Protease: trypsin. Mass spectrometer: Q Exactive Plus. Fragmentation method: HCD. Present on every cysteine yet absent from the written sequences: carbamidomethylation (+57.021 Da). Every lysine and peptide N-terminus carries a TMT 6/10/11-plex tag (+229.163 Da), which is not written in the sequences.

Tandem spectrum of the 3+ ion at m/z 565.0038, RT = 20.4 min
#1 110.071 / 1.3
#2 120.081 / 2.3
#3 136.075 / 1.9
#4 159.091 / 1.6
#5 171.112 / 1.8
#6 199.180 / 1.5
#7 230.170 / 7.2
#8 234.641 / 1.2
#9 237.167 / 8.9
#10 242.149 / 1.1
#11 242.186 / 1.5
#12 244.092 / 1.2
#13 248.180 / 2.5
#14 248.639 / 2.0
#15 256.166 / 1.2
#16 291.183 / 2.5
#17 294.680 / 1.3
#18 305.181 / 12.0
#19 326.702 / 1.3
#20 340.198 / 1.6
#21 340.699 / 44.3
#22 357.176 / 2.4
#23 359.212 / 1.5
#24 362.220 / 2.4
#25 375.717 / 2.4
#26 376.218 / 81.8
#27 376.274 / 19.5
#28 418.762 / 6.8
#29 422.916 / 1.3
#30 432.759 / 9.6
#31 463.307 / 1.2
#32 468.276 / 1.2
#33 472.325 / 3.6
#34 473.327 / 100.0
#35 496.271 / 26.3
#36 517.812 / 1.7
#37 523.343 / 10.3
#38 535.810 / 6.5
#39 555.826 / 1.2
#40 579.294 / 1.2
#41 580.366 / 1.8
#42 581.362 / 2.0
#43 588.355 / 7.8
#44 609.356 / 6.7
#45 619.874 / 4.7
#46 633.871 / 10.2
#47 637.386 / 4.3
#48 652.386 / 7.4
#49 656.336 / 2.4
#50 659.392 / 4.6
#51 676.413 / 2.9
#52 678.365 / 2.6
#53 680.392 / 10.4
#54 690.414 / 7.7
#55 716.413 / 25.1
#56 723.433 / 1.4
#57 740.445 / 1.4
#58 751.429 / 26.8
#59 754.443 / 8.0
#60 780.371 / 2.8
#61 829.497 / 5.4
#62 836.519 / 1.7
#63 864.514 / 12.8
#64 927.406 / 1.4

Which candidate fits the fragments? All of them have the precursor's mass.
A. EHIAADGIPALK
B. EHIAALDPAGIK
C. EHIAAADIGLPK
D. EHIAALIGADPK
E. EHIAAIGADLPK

Option D: EHIAALIGADPK.

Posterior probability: 99%
Annotated peaks: y1 at 376.274, y2 at 473.327, y2++ at 237.167, y3 at 588.355, y3++ at 294.680, y4 at 659.392, y5 at 716.413, y6 at 829.497, y9+++ at 362.220, b1 at 359.212, b2 at 496.271, b2++ at 248.639, b3 at 609.356, b3++ at 305.181, b4 at 680.392, b4++ at 340.699, b5 at 751.429, b5++ at 376.218, b6 at 864.514, b6++ at 432.759, b8++ at 517.812, a2 at 468.276, a3 at 581.362, a5 at 723.433, a6 at 836.519, IG internal at 171.112, IGA internal at 242.149, GAD internal at 244.092, IAA internal at 256.166, IGAD internal at 357.176, H immonium at 110.071, intact tag at 230.170